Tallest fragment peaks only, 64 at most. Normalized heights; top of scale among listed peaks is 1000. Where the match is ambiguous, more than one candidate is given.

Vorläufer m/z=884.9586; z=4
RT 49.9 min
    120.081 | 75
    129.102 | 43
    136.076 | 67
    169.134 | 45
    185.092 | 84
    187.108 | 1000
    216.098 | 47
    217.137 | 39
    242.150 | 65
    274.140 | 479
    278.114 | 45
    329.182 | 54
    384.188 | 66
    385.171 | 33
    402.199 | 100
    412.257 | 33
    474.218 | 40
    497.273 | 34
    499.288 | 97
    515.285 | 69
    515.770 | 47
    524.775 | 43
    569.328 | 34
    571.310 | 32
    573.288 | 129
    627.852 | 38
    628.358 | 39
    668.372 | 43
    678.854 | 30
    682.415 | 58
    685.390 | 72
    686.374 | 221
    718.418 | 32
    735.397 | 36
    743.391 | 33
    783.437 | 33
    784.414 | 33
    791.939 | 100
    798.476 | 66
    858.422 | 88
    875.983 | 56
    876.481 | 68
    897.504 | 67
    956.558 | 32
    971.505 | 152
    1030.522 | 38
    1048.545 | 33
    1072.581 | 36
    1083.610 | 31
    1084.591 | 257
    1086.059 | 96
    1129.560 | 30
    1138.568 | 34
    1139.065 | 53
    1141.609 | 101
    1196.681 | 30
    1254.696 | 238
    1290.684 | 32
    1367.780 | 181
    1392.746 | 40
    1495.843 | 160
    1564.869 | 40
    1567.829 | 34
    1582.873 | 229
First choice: HSIPLAVDNTFATPYLQTPLDLGADIVMHSATK - toss-up, 60%
Interpreted peaks:
    120.081 | 75 (F immonium)
    129.102 | 43 (y1-H2O+)
    136.076 | 67 (Y immonium)
    169.134 | 45 (unknown)
    185.092 | 84 (unknown)
    187.108 | 1000 (unknown)
    216.098 | 47 (unknown)
    217.137 | 39 (unknown)
    242.150 | 65 (unknown)
    274.140 | 479 (unknown)
    278.114 | 45 (unknown)
    329.182 | 54 (unknown)
    384.188 | 66 (unknown)
    385.171 | 33 (unknown)
    402.199 | 100 (unknown)
    412.257 | 33 (unknown)
    474.218 | 40 (unknown)
    497.273 | 34 (unknown)
    499.288 | 97 (unknown)
    515.285 | 69 (unknown)
    515.770 | 47 (b10-H2O++)
    524.775 | 43 (b10++)
    569.328 | 34 (unknown)
    571.310 | 32 (unknown)
    573.288 | 129 (unknown)
    627.852 | 38 (unknown)
    628.358 | 39 (unknown)
    668.372 | 43 (unknown)
    678.854 | 30 (unknown)
    682.415 | 58 (unknown)
    685.390 | 72 (unknown)
    686.374 | 221 (unknown)
    718.418 | 32 (b7+)
    735.397 | 36 (unknown)
    743.391 | 33 (unknown)
    783.437 | 33 (unknown)
    784.414 | 33 (y15++)
    791.939 | 100 (unknown)
    798.476 | 66 (unknown)
    858.422 | 88 (unknown)
    875.983 | 56 (unknown)
    876.481 | 68 (unknown)
    897.504 | 67 (unknown)
    956.558 | 32 (unknown)
    971.505 | 152 (unknown)
    1030.522 | 38 (b10-H2O+)
    1048.545 | 33 (b10+)
    1072.581 | 36 (unknown)
    1083.610 | 31 (unknown)
    1084.591 | 257 (unknown)
    1086.059 | 96 (unknown)
    1129.560 | 30 (y11+)
    1138.568 | 34 (unknown)
    1139.065 | 53 (b21-H2O++)
    1141.609 | 101 (unknown)
    1196.681 | 30 (unknown)
    1254.696 | 238 (unknown)
    1290.684 | 32 (unknown)
    1367.780 | 181 (unknown)
    1392.746 | 40 (unknown)
    1495.843 | 160 (unknown)
    1564.869 | 40 (unknown)
    1567.829 | 34 (y15+)
    1582.873 | 229 (unknown)

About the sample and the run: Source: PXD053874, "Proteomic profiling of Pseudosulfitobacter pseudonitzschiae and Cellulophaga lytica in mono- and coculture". Organisms in this study: Cellulophaga lytica and Pseudosulfitobacter pseudonitzschiae. The sample: material: cells from agar colonies; medium: RMAR agar (1.2% agar). The proteins were cleaved with trypsin. These are HCD spectra acquired on Orbitrap Exploris 480.